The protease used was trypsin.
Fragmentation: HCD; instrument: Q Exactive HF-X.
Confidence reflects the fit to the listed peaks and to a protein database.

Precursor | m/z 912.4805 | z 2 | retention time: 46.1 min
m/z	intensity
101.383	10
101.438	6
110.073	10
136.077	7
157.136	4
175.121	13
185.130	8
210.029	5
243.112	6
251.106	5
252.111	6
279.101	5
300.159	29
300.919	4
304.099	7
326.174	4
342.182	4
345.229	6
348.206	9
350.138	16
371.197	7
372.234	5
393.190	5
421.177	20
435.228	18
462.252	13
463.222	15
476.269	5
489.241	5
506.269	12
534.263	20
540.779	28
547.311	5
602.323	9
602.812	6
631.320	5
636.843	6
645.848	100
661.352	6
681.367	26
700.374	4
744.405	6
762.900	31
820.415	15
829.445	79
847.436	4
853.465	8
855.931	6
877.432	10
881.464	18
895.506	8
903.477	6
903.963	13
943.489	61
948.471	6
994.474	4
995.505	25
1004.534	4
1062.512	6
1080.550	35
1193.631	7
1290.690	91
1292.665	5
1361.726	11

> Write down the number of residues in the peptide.
A total of 17 residues.

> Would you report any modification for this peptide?
No.

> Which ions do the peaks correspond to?
175.121: y1
345.229: y3
476.269: y4
547.311: y5
661.352: y6
829.445: y8
943.489: y9
1080.550: y10
540.779: y10²⁺
1193.631: y11
1290.690: y12
645.848: y12²⁺
1361.726: y13
681.367: y13²⁺
762.900: y14²⁺
820.415: y15²⁺
855.931: y16²⁺
185.130: b2
300.159: b3
463.222: b4
534.263: b5
631.320: b6
744.405: b7
881.464: b8
995.505: b9
157.136: a2
435.228: a4
506.269: a5
853.465: a8
903.477: p-H2O²⁺
903.963: p-NH3²⁺
251.106: int. DY-CO
252.111: int. HN
279.101: int. DY
348.206: int. PLH
350.138: int. ADY
421.177: int. ADYA
462.252: int. PLHN
110.073: imm(H)
136.077: imm(Y)

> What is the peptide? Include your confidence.
LADYAPLHNPANAMGIR
Conf.: near certain, 99%
Lower-ranked matches: none close

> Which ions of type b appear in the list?
b2, b3, b4, b5, b6, b7, b8 and b9.

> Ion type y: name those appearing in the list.
y1, y3, y4, y5, y6, y8, y9, y10, y11, y12, y13, y14, y15 and y16.

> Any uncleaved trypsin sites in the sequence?
There are none.